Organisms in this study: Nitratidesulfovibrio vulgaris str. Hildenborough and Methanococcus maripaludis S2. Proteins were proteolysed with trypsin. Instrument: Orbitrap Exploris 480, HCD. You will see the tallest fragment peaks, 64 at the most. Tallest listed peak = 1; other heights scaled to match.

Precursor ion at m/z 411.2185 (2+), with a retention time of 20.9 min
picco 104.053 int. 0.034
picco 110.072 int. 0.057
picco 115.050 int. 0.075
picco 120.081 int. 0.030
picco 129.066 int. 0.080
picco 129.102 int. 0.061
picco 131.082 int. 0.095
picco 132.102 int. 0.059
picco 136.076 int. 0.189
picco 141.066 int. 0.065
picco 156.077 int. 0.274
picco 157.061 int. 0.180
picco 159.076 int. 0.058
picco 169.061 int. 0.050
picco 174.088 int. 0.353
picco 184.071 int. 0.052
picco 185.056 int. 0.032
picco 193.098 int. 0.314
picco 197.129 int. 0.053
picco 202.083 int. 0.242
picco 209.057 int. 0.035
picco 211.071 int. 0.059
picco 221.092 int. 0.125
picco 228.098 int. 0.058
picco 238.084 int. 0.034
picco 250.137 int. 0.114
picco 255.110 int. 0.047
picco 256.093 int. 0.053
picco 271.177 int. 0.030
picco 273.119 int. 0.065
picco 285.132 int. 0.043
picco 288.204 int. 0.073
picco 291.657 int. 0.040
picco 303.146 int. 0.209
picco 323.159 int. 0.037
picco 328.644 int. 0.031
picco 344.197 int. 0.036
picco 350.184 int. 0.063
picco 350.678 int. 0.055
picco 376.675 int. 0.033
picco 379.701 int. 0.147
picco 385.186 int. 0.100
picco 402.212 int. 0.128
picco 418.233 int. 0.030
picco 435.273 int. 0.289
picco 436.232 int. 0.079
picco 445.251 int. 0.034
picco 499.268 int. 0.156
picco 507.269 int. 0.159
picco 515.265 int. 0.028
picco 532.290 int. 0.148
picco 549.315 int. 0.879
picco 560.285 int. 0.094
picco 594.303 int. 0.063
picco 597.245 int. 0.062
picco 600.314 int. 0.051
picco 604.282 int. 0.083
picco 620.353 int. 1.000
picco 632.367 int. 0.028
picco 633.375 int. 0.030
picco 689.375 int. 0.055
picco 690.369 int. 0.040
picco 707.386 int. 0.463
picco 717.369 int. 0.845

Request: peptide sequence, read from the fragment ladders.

In neutral form, the 2+ precursor at m/z 411.2185 has a mass of 820.422 Da.

y ions read from the C-terminal end; the starting point is water plus a proton (19.018):
y1 132.102: +113.084 = L/I
y2 288.204: +156.102 = R
y3 435.273: +147.069 = F
y4 549.315: +114.042 = N
y5 620.353: +71.038 = A
y6 707.386: +87.033 = S
Intact peptide (MH+) less the final y ion: 114.04 = N

b series, read from the N-terminus, starting from a proton (1.007):
b2 202.083: +201.076 = a gap, perhaps N + S
b3 273.119: +71.036 = A

The peptide NSANFRI is the match, with a theoretical mass of 820.419 Da. Note that the steps do not separate L from I.

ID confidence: firm
Peak labels:
120.081,imm. F
131.082,internal SA-CO
132.102,y1
141.066,internal SA-H2O
159.076,internal SA
174.088,a2
184.071,b2-H2O
185.056,b2-NH3
202.083,b2
255.110,b3-H2O
256.093,b3-NH3
271.177,y2-NH3
273.119,b3
288.204,y2
402.212,p-H2O++
435.273,y3
532.290,y4-NH3
549.315,y4
620.353,y5
689.375,y6-H2O
707.386,y6